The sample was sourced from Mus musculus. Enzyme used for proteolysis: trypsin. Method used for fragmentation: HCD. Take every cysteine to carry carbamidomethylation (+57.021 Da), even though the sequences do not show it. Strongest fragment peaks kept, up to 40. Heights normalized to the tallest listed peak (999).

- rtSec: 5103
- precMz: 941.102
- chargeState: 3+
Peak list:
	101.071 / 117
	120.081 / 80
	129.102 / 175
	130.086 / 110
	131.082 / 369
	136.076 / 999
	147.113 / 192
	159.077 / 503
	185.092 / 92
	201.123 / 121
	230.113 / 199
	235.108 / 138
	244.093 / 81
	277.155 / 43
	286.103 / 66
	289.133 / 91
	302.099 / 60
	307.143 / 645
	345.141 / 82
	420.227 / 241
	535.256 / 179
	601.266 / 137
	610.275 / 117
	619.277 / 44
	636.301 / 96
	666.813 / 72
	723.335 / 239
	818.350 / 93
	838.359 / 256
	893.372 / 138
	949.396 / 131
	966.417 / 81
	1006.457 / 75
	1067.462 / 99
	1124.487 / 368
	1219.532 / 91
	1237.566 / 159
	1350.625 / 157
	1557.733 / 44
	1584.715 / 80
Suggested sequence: SAADDYNRIGSSLYALGTQDSTDICK
Match confidence: confident, 99%
Calculated monoisotopic mass: 2820.2872 Da
Share of listed intensity explained: 91%
Cleavages seen: 18 of 25
Source protein: Sorting nexin-6 (Snx6, Q6P8X1)
Position in protein: 240-265
Organism: Mus musculus
Identified fragments:
y1: 147.11
y2: 307.14
y3: 420.23
y4: 535.26
y5: 636.30
y6: 723.34
y7: 838.36
y8: 966.42
y9: 1067.46
y10: 1124.49
b2: 159.08
b3: 230.11
b4: 345.14
b8: 893.37
b9: 1006.46
b12(2+): 619.28
b13: 1350.63
b15: 1584.72
y1-H2O: 129.10
y1-NH3: 130.09
y2-H2O: 289.13
y8-NH3: 949.40
b12-H2O: 1219.53
b12-H2O(2+): 610.28
b13-H2O(2+): 666.81
a2: 131.08
internal SL: 201.12
internal YA: 235.11
internal QD: 244.09
internal LY: 277.16
internal ADD: 302.10
immonium Q: 101.07
immonium Y: 136.08